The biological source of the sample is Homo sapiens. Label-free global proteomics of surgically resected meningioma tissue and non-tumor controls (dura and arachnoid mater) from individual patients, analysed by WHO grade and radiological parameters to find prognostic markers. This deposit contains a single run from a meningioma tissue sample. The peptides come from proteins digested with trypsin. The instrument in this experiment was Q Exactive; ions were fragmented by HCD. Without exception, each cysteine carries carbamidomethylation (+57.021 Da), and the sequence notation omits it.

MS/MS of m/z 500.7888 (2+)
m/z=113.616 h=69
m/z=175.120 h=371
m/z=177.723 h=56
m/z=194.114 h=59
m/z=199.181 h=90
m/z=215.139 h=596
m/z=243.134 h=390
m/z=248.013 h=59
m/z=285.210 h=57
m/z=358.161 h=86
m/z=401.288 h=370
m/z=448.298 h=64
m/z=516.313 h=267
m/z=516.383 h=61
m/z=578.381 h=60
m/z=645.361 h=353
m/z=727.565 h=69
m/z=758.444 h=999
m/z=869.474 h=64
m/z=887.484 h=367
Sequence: IELEDLLR
Assignment confidence: 99%
Next best: nothing close
Chemical formula: C44H77N11O15
Mass error: +3.0 ppm
Share of listed intensity explained: 86%
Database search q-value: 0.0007
From protein: Biglycan (BGN, P21810)
Location: 244-251
Precursor neutral mass: 999.563 Da
Residues whose order the peaks leave open: none
Fragment matches:
175.120 y1
215.139 a2
243.134 b2
358.161 int(LED)
401.288 y3
516.313 y4
645.361 y5
758.444 y6
869.474 y7-H2O
887.484 y7